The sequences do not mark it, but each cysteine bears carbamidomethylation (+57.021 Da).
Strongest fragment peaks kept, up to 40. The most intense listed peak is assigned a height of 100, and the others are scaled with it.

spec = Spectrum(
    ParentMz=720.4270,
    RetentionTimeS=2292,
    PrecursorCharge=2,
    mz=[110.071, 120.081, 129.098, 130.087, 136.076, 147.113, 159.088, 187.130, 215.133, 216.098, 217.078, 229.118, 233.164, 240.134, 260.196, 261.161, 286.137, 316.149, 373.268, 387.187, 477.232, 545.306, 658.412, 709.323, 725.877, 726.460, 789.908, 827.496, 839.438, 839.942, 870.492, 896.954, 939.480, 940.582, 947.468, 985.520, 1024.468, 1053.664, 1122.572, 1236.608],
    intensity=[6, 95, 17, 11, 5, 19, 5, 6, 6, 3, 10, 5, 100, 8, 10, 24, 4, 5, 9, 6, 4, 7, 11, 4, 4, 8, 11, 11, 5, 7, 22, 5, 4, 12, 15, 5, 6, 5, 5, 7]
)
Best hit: GTVEIITPVELIR
Estimated probability: 0.90
Molecular formula: C65H114N16O20
Share of listed intensity explained: 10%
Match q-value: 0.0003
Measured neutral mass: 1438.839 Da
Residues the ladder does not order: G1-E4, P8-R13
Marked peaks:
240.134: b3-H2O
387.187: b4
726.460: y6
827.496: y7
940.582: y8
1053.664: y9

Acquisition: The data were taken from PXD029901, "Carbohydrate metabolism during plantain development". The sample was obtained from Musa AAB Group. Recorded for this sample: material: fruit pulp; extract: phenol extraction, ammonium acetate precipitation, tryptic digest. Digestion: trypsin. Instrument | Q Exactive.